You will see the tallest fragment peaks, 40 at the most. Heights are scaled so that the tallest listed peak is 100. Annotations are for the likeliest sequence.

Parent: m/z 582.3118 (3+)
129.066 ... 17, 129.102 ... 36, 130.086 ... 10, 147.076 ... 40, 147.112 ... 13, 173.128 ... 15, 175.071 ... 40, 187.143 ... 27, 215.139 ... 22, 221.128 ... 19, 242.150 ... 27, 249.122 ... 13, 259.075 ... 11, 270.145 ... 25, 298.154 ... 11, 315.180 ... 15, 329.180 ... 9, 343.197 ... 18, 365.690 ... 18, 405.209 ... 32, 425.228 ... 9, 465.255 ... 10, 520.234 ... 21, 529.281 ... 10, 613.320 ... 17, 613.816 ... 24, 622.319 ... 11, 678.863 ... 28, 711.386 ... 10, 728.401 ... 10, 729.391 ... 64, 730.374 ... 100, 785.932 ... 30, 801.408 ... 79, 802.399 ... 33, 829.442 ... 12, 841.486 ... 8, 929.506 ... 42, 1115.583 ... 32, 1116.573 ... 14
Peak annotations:
730.374 y7+
801.408 y8+
729.391 y13++
929.506 y9+
175.071 b2+
147.076 a2+
129.102 y1-H2O+
405.209 y4+
1115.583 y10+
785.932 y14++
678.863 y12++
242.150 int(LQ)
187.143 int(LT-CO)
270.145 b3-H2O+
613.816 y11-NH3++
215.139 int(LT)
520.234 y5+
343.197 int(TLQ)
365.690 y7++
613.320 b6-NH3+
315.180 int(WK)
147.112 y1+
829.442 y15++
622.319 y11++
130.086 y1-NH3+
465.255 y9++
Proposed sequence: SSLTLQWKAPIDNGSK - 99%
PTMs: none | Formula: C77H125N21O25 | Monoisotopic mass: 1743.9155 Da | Share of listed intensity explained: 81% | Backbone bonds with an ion: 12 of 15 | From protein: Fibronectin type III domain-containing protein 3B (Fndc3b, Q6NWW9) | Position in protein: 396-411 | Organism: Mus musculus | Precursor neutral mass: 1743.914 Da | Order taken from the database: P10-I11, N13-S15

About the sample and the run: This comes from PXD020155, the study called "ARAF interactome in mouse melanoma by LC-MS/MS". Derived from Mus musculus. Experimental condition: strain: NRAS-mutated mouse melanoma cells; material: cultured melanoma cells; medium: HAM F-12 with 10% fetal bovine serum; extract: anti-ARAF immunoprecipitation, on-bead tryptic digest. The sample was digested using trypsin. Instrument: Q Exactive HF-X; fragmentation: HCD.